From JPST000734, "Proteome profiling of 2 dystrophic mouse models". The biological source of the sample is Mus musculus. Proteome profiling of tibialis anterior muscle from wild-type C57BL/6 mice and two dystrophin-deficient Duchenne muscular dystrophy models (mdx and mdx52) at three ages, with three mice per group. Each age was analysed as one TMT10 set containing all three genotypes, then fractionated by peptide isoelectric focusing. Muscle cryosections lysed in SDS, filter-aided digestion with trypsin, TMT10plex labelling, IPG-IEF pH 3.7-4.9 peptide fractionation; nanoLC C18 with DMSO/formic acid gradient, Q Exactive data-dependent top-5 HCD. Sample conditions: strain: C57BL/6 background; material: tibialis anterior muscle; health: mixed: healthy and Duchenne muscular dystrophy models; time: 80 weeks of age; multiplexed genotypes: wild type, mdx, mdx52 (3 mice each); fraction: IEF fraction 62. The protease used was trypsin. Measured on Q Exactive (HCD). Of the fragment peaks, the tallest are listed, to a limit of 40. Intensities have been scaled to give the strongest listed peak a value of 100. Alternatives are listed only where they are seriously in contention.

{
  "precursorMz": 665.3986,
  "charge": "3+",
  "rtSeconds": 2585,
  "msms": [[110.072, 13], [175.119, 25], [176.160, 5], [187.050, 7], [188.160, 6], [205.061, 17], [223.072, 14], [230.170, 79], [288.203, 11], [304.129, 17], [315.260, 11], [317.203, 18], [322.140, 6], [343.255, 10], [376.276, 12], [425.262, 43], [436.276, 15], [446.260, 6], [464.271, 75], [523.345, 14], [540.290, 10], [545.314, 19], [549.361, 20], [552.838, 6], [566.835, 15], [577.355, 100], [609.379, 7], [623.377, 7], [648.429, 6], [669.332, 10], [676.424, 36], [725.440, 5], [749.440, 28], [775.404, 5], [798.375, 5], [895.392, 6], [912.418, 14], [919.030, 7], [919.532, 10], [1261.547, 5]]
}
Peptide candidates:
* (tmt)-ISDTEK(tmt)LPEFK(tmt): very strong, 99%
Chemical formula: C83[13C]12H155N16[15N]3O26; Calculated mass: 1993.1704 Da; Bond coverage: 7 of 10; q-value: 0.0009; Taxon: Mus musculus; Residues whose order the peaks leave open: S2-D3, T4-E5, P8-E9
Peak annotations:
230.170	tag ion
315.260	a1+
343.255	b1+
376.276	y1+
523.345	y2+
545.314	b3+
566.835	b6++
623.377	b7++
725.440	y8++
749.440	y4+
775.404	b5+